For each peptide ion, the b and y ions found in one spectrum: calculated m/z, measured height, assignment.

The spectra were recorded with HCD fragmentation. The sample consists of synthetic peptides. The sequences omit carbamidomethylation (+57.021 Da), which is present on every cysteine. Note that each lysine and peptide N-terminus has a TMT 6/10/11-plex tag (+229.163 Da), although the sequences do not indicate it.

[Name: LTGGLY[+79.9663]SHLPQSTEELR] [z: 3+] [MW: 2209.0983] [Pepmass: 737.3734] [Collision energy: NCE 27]
mz 175.119 h 5.0 ion y1
mz 288.203 h 16.0 ion y2
mz 343.254 h 3.0 ion b1
mz 417.246 h 2.0 ion y3
mz 480.243 h 13.0 ion y8++
mz 536.785 h 6.0 ion y9++
mz 569.778 h 100.0 ion b8++
mz 605.315 h 4.0 ion y10++
mz 626.320 h 93.0 ion b9++
mz 647.336 h 2.0 ion y5
mz 671.429 h 2.0 ion b5
mz 734.368 h 7.0 ion y6
mz 738.876 h 3.0 ion b11++
mz 862.427 h 2.0 ion y7
mz 883.909 h 2.0 ion y15++
mz 897.437 h 2.0 ion b14++
mz 914.459 h 3.0 ion b6
mz 934.433 h 2.0 ion y16++
mz 959.479 h 96.0 ion y8
mz 961.959 h 11.0 ion b15++
mz 1001.491 h 5.0 ion b7
mz 1018.501 h 2.0 ion b16++
mz 1072.563 h 9.0 ion y9
mz 1138.550 h 4.0 ion b8
mz 1251.634 h 4.0 ion b9
$$$$

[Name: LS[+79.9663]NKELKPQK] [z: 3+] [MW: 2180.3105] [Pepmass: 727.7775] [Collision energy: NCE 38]
mz 301.197 h 3.0 ion y3++
mz 343.254 h 24.0 ion b1
mz 376.276 h 27.0 ion y1
mz 479.826 h 13.0 ion y4++
mz 504.334 h 5.0 ion y2
mz 510.253 h 2.0 ion b2
mz 536.368 h 20.0 ion y5++
mz 555.802 h 3.0 ion b5++
mz 600.889 h 3.0 ion y6++
mz 601.387 h 100.0 ion y3
mz 779.518 h 5.0 ion y7++
mz 790.973 h 5.0 ion b7++
mz 836.540 h 14.0 ion y8++
mz 958.645 h 10.0 ion y4
mz 1071.729 h 4.0 ion y5
mz 1200.772 h 3.0 ion y6
$$$$

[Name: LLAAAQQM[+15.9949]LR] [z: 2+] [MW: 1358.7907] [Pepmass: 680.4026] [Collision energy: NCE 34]
mz 175.119 h 48.0 ion y1
mz 288.203 h 16.0 ion y2
mz 343.254 h 100.0 ion b1
mz 456.338 h 50.0 ion b2
mz 527.375 h 35.0 ion b3
mz 598.413 h 35.0 ion b4
mz 669.450 h 32.0 ion b5
mz 797.508 h 27.0 ion b6
mz 904.467 h 22.0 ion y8
mz 925.567 h 17.0 ion b7
mz 1017.551 h 31.0 ion y9
$$$$

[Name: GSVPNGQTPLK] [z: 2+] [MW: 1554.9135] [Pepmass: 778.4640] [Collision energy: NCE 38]
mz 287.192 h 12.0 ion b1
mz 374.224 h 83.0 ion b2
mz 376.276 h 54.0 ion y1
mz 473.292 h 98.0 ion b3
mz 489.360 h 5.0 ion y2
mz 542.322 h 5.0 ion y8++
mz 586.413 h 100.0 ion y3
mz 591.856 h 1.0 ion y9++
mz 684.388 h 9.0 ion b5
mz 687.460 h 23.0 ion y4
mz 741.409 h 7.0 ion b6
mz 815.519 h 4.0 ion y5
mz 869.468 h 19.0 ion b7
mz 872.540 h 11.0 ion y6
mz 970.516 h 17.0 ion b8
mz 986.583 h 5.0 ion y7
mz 1083.636 h 48.0 ion y8
mz 1180.652 h 4.0 ion b10
mz 1182.704 h 2.0 ion y9
mz 1269.736 h 3.0 ion y10
$$$$

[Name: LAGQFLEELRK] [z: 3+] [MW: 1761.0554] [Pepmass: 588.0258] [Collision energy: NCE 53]
mz 266.692 h 4.0 ion y2++
mz 323.234 h 16.0 ion y3++
mz 343.254 h 76.0 ion b1
mz 376.276 h 79.0 ion y1
mz 387.755 h 6.0 ion y4++
mz 414.291 h 51.0 ion b2
mz 471.313 h 71.0 ion b3
mz 532.377 h 3.0 ion y2
mz 599.371 h 100.0 ion b4
mz 645.461 h 6.0 ion y3
mz 746.440 h 28.0 ion b5
mz 774.503 h 3.0 ion y4
mz 859.524 h 5.0 ion b6
mz 903.546 h 2.0 ion y5
mz 988.567 h 4.0 ion b7
mz 1016.630 h 2.0 ion y6
mz 1117.609 h 2.0 ion b8
mz 1163.699 h 3.0 ion y7
$$$$

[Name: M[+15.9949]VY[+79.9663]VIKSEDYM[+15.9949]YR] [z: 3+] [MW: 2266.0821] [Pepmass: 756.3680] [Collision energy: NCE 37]
mz 175.119 h 100.0 ion y1
mz 338.182 h 37.0 ion y2
mz 377.206 h 32.0 ion b1
mz 476.274 h 13.0 ion b2
mz 485.218 h 4.0 ion y3
mz 644.861 h 27.0 ion b6++
mz 648.281 h 70.0 ion y4
mz 668.824 h 12.0 ion y8++
mz 688.377 h 9.0 ion b7++
mz 719.304 h 9.0 ion b3
mz 725.366 h 10.0 ion y9++
mz 752.898 h 23.0 ion b8++
mz 763.308 h 9.0 ion y5
mz 774.900 h 6.0 ion y10++
mz 810.411 h 45.0 ion b9++
mz 818.372 h 8.0 ion b4
mz 891.943 h 8.0 ion b10++
mz 896.415 h 6.0 ion y11++
mz 931.456 h 5.0 ion b5
mz 945.949 h 9.0 ion y12++
mz 965.461 h 6.0 ion b11++
mz 979.383 h 9.0 ion y7
$$$$